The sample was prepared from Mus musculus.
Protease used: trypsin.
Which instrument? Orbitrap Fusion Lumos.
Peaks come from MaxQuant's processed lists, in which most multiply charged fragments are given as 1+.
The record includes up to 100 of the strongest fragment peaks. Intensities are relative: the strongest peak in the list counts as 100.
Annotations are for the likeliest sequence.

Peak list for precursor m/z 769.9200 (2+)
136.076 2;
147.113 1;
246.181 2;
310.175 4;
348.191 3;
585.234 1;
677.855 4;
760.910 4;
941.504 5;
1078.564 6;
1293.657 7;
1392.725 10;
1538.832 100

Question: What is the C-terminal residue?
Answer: K, that is, lysine.

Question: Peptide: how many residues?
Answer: The peptide has 13 residues.

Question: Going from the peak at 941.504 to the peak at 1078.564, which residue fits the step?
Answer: Measured gap 137.060 versus residue mass 137.059: a match to histidine (H).

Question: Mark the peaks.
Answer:
ion	m/z
y1	147.113
y2	246.181
y8	941.504
y9	1078.564
y11(2+)	677.855
b3	348.191
b11	1293.657
b12	1392.725
parent-18(2+)	760.910
parent	1538.832
immonium Y	136.076

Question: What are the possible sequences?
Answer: LAYLHSHKDEVVK
Confidence: 99%